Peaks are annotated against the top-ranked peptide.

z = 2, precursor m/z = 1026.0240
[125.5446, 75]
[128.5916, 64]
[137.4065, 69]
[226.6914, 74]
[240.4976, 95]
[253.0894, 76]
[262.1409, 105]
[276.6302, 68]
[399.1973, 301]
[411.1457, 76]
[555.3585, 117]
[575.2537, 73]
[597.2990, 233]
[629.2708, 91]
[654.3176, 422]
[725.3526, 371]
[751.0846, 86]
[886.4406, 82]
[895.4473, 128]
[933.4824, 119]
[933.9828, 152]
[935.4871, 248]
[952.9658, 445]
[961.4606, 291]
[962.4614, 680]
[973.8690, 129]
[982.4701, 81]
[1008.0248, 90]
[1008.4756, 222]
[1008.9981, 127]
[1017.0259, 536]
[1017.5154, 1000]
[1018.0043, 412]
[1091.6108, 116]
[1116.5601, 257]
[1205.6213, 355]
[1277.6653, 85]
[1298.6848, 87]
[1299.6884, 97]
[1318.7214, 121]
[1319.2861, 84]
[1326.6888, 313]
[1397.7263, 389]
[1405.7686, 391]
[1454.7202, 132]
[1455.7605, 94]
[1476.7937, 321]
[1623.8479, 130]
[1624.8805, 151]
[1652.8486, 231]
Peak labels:
262.1409 y2
399.1973 y3
597.2990 y5
654.3176 y6
725.3526 y7
935.4871 y9
1091.6108 y10
1205.6213 y11
1318.7214 y12
1405.7686 y13
1476.7937 y14
1623.8479 y15
933.4824 y18++
575.2537 b6
1116.5601 b11
1326.6888 b13
1397.7263 b14
1652.8486 b17
895.4473 b18++
952.9658 b19++
629.2708 b7-NH3
886.4406 b18-H2O++
1017.0259 p-H2O++
1017.5154 p-NH3++
933.9828 y18++ iso1
Call: ANGGQFASINRPIAGPTHDK
ID confidence: 99%
PTMs: none
Elemental formula: C88H139N29O28
Theoretical neutral mass: 2050.0344 Da
Precursor mass error: -0.5 ppm
Observed mass: 2050.033 Da

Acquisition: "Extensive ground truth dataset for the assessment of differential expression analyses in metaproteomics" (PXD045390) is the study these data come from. The digest was prepared with trypsin. Instrument used: Orbitrap Exploris 480. Fragmentation used: HCD.